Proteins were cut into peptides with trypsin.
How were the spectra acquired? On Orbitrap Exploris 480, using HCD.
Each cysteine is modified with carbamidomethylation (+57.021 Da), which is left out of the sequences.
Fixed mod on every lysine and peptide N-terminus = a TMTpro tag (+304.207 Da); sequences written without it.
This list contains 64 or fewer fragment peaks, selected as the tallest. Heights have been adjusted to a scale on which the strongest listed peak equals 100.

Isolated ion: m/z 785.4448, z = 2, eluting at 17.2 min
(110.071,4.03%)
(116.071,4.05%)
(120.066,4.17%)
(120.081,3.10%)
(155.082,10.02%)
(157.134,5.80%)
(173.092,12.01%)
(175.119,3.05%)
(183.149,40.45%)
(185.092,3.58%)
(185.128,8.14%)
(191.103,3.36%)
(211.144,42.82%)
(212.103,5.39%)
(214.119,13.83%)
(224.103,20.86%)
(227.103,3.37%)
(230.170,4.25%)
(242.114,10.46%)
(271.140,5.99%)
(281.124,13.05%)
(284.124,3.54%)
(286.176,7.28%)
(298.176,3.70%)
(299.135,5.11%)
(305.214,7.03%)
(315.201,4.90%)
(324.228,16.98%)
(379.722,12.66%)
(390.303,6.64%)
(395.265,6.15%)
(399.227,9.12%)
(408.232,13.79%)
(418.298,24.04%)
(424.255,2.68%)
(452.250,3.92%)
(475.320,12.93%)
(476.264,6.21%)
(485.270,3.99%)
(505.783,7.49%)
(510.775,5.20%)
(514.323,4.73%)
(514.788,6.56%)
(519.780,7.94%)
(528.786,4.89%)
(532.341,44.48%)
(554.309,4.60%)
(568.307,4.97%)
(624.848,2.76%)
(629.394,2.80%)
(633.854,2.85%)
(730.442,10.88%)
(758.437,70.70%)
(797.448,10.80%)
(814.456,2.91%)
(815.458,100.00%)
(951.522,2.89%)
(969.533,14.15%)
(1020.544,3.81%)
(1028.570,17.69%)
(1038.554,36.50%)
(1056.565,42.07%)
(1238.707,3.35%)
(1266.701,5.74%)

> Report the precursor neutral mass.
Taking the proton mass 1.00728 off the m/z and then multiplying by 2 gives 1568.875 Da.

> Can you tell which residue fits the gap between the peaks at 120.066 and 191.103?
With a residue mass of 71.037, alanine (A) matches the gap of 71.037.

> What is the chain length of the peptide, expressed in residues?
14 amino acid residues.

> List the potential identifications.
LGGPEGPGSPLLAT (99%)

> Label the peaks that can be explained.
mz,ion
120.07,y1
155.08,int GP
157.13,int LA-CO
173.09,y2-H2O
183.15,int PL-CO
185.09,int SP
185.13,int LA
191.10,y2
211.14,int PL
212.10,int GGP
224.10,int PGS-H2O
227.10,int PE
242.11,int PGS
284.12,int GPE
286.18,y3-H2O
298.18,int SPL
299.14,int GPGS
305.21,whole tag
324.23,int PLL
390.30,a1
395.27,int PLLA
418.30,b1
452.25,int PGSPL
475.32,b2
514.32,y5
532.34,b3
629.39,b4
730.44,a5
758.44,b5
797.45,b6-H2O
815.46,b6
951.52,b8-H2O
969.53,b8
1020.54,y11-H2O
1028.57,a9
1038.55,y11
1056.57,b9
1238.71,a11
1266.70,b11